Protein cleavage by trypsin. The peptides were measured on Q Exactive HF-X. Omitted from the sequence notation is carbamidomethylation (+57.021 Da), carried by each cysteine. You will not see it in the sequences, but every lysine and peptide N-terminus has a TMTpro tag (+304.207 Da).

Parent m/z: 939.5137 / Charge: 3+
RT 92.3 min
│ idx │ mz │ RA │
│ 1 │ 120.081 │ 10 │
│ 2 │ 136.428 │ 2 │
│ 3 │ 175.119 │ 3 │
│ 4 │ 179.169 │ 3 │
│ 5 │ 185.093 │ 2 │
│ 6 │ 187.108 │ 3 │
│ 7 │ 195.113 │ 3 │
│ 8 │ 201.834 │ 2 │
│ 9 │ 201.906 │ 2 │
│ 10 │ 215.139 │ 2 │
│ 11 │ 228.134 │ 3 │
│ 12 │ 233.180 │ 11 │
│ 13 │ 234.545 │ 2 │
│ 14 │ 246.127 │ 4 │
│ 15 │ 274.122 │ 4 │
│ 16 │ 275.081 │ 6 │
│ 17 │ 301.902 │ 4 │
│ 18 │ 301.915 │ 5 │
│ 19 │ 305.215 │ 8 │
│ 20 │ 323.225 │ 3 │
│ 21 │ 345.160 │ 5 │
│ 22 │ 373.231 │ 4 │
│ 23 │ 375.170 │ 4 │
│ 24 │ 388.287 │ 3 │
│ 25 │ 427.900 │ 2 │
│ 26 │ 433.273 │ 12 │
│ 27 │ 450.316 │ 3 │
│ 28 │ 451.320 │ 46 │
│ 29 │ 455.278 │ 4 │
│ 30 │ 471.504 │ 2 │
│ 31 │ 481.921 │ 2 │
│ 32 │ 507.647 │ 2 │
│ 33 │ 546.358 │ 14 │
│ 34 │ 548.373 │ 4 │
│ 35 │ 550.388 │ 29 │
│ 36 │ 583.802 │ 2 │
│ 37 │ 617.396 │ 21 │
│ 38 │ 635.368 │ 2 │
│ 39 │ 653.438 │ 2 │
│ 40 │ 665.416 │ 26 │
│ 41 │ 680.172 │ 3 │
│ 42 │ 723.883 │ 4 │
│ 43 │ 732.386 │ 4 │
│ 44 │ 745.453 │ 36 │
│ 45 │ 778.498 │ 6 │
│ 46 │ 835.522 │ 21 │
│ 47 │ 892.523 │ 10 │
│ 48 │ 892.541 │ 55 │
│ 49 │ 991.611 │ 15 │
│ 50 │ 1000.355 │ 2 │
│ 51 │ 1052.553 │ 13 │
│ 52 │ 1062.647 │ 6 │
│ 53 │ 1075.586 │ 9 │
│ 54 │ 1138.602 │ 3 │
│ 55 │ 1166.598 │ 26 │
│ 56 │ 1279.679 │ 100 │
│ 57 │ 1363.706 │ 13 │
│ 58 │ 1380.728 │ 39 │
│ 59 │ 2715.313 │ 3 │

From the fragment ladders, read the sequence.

The precursor's neutral mass is 2815.519 Da, given m/z 939.5137 and charge 3+.

From a start of water plus a proton (19.018), the y ions read from the C-terminal end:
y1 451.320: +432.302 = K(+304.21)
y2 550.388: +99.068 = V
y3 665.416: +115.028 = D
y4 778.498: +113.082 = L/I
y5 835.522: +57.024 = G
y6 892.541: +57.019 = G
y7 991.611: +99.070 = V
y8 1062.647: +71.036 = A
From the last y ion to the whole peptide (MH+): 1753.88 = an open gap

b ions in order from the N-terminus, measured from a proton (1.007):
b1 433.273: +432.266 = Q with the terminal +304.21
b2 546.358: +113.085 = L/I
b3 617.396: +71.038 = A
b4 745.453: +128.057 = Q
b5 892.523: +147.070 = F
b6 1052.553: +160.030 = C(+57.02)
b7 1166.598: +114.045 = N
b8 1279.679: +113.081 = L/I
b9 1380.728: +101.049 = T

Given the precursor mass, the b ion at 1380.728 and the y ion at 1062.647 break bonds that are 374.16 apart: an open gap

These singly charged ions give only part of the sequence: QLAQFCNLT{374.16}AVGGLDVK. Any L could be I.

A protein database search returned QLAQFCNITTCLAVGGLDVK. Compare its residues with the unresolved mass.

374.16 Da is TC(cam)L, whose residues add up to 374.162.
The whole peptide comes to 2815.522 Da, against 2815.519 measured.

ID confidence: 99%
Peak identities: 120.081: immonium F, 215.139: IT internal, 228.134: NI internal, 246.127: CL-CO internal, 274.122: CL internal, 275.081: CN internal, 305.215: whole tag, 345.160: CLA internal, 375.170: TCL internal, 433.273: b1, 451.320: y1, 546.358: b2, 550.388: y2, 617.396: b3, 665.416: y3, 745.453: b4, 778.498: y4, 835.522: y5, 892.523: b5, 892.541: y6, 991.611: y7, 1052.553: b6, 1062.647: y8, 1138.602: a7, 1166.598: b7, 1279.679: b8, 1363.706: b9-NH3, 1380.728: b9